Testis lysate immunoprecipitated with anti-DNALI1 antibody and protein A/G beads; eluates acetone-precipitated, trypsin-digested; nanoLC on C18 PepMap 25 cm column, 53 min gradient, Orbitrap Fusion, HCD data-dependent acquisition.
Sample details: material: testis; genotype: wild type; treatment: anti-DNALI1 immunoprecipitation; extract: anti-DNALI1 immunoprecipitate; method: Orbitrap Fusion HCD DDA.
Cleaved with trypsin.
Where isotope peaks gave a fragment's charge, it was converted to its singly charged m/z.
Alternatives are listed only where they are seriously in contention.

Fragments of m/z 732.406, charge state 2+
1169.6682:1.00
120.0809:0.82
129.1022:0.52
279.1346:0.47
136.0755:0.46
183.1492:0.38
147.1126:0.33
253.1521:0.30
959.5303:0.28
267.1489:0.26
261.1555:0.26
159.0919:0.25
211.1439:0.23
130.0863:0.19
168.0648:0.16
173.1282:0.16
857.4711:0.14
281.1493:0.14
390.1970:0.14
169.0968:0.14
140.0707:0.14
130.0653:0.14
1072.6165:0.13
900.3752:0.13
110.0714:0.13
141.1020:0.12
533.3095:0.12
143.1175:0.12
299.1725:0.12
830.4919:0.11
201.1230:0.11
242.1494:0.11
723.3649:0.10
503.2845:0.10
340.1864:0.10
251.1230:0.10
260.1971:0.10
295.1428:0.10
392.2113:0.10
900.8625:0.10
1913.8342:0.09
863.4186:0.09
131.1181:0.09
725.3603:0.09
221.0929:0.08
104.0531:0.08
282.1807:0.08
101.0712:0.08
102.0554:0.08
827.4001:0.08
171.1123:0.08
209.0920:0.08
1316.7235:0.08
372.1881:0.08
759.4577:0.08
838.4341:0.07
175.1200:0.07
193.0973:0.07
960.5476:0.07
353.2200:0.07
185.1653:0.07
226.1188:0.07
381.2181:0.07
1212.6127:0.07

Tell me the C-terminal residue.
K (lysine).

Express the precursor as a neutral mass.
It comes to 1462.797 Da, via (m/z − 1.00728) × 2.

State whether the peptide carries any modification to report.
None.

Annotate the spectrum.
147.1126 y1 | 759.4577 y6 | 830.4919 y7 | 959.5303 y8 | 1072.6165 y9 | 1169.6682 y10 | 1316.7235 y11 | 295.1428 b2 | 129.1022 y1-H2O | 130.0863 y1-NH3 | 267.1489 a2 | 299.1725 internal QIG | 340.1864 internal PLE | 725.3603 internal PLEAWQ | 101.0712 imm. Q | 102.0554 imm. E | 120.0809 imm. F | 159.0919 imm. W

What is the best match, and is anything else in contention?
FFPLEAWQIGKK, probability 99%

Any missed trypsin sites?
1 in total, after K11.

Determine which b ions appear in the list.
b2.